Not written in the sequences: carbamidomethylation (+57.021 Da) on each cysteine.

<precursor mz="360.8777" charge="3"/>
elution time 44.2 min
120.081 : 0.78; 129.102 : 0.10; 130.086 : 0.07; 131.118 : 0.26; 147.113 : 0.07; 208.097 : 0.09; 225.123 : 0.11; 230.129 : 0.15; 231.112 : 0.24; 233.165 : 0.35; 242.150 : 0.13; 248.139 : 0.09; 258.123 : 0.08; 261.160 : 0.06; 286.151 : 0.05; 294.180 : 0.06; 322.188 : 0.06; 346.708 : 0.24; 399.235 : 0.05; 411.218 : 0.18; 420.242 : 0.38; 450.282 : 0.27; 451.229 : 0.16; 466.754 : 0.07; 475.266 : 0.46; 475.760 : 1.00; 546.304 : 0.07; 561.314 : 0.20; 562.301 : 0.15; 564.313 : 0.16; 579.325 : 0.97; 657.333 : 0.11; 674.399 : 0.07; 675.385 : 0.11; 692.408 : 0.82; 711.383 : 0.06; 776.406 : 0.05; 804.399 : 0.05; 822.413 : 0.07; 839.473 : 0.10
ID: LQFLERFK
Certainty: 0.99
Modified residues: none
Elemental formula: C52H81N13O12
Theoretical neutral mass: 1079.6128 Da
Precursor error: -1.4 ppm
Intensity explained: 78%
Bonds covered: 6 of 7
Source protein: Signal recognition particle receptor subunit beta (SRPRB, Q9Y5M8)
Protein positions: 126-133
Species: Homo sapiens
Measured neutral mass: 1079.611 Da
Order not fixed by the main ion series: L1-Q2
Identified fragments: 120.081 -> Imm-F; 129.102 -> y1-H2O; 130.086 -> y1-NH3; 147.113 -> y1; 225.123 -> b2-NH3; 233.165 -> internal FL-CO; 242.150 -> b2; 261.160 -> internal FL; 286.151 -> internal ER; 294.180 -> y2; 346.708 -> y5^2+; 399.235 -> internal LER; 420.242 -> y6^2+; 450.282 -> y3; 475.266 -> y7-H2O^2+; 475.760 -> y7-NH3^2+; 546.304 -> internal FLER; 561.314 -> y4-H2O; 562.301 -> y4-NH3; 579.325 -> y4; 674.399 -> y5-H2O; 675.385 -> y5-NH3; 692.408 -> y5; 839.473 -> y6

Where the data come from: Sample organism: Homo sapiens. Digestion enzyme: trypsin. These are HCD spectra.